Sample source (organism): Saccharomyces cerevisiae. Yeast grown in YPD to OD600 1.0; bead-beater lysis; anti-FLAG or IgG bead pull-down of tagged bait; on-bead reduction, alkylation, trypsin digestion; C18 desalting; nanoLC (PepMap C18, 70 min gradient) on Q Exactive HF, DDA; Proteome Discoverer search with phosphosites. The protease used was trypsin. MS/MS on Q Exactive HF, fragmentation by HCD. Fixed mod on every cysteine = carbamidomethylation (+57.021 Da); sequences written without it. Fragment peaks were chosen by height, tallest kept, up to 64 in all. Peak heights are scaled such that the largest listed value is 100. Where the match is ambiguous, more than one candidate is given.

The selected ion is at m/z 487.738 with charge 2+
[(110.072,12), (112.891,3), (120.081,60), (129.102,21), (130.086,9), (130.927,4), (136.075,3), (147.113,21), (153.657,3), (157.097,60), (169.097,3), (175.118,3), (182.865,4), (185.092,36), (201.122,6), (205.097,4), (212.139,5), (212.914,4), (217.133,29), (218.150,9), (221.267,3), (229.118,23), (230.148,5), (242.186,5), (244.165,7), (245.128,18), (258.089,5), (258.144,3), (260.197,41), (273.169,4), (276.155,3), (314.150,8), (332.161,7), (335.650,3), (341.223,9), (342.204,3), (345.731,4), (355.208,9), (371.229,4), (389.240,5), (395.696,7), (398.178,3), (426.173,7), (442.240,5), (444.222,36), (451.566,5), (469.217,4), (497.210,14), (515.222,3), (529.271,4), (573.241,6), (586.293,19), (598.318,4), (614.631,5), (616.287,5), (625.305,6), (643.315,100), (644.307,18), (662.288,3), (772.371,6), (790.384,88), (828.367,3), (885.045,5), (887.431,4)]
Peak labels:
110.072  H immonium
120.081  F immonium
129.102  y1-H2O
130.086  y1-NH3
147.113  y1
157.097  a2
185.092  b2
201.122  y2-NH3
205.097  FG internal
217.133  PF-CO internal
218.150  y2
245.128  PF internal
314.150  b3-H2O
332.161  b3
355.208  y3
395.696  y8++
442.240  y4
444.222  y9++
515.222  b6-H2O
529.271  y5
586.293  y6
625.305  y7-H2O
643.315  y7
772.371  y8-H2O
790.384  y8
828.367  b9
887.431  y9
Possible identities:
  SPFGGSSHAK	0.99
PTMs: none
Chemical formula: C42H63N13O14
Calculated mass: 973.4617 Da
Explained intensity: 71%
Backbone bonds with an ion: 9 of 9
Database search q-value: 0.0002
Species: Saccharomyces cerevisiae
Measured neutral mass: 973.461 Da
Termini: one end was not made by the enzyme
Order taken from the database: none